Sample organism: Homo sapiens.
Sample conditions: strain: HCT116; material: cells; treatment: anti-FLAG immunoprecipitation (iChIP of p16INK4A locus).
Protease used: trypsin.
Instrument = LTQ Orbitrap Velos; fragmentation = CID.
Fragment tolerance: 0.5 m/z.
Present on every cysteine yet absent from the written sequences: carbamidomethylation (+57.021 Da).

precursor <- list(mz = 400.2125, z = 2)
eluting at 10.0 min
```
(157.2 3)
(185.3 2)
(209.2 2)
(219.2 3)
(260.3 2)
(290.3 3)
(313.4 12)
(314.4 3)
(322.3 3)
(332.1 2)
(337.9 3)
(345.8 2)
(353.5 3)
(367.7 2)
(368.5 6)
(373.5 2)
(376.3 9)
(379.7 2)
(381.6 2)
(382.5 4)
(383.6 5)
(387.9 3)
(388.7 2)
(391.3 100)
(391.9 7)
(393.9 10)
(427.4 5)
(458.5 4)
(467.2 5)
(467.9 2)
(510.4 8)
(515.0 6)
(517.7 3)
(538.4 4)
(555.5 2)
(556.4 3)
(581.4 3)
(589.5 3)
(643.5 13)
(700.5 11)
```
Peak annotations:
* 185.3 = y1 +R[Label:13C(6)15N(4)]
* 427.4 = y3 +IE
* 556.4 = y4 +E
* 643.5 = y5 +S
* 322.3 = y5^2+
* 700.5 = y6 +G
* 157.2 = b2 +VG
* 538.4 = y4-H2O
* 313.4 = y5-H2O^2+
* 391.3 = precursor-H2O^2+
Rank 1: VGSEIER[Label:13C(6)15N(4)] [very high]
Mods: a heavy SILAC label on R7; Formula: C26[13C]6H56N6[15N]4O13; Theoretical neutral mass: 798.4111 Da; Precursor error: -0.8 ppm; Matched intensity: 58%; Protein: Heterogeneous nuclear ribonucleoprotein M (HNRNPM, P52272); Residues: 430-436; Stretches of unproven order: I5-E6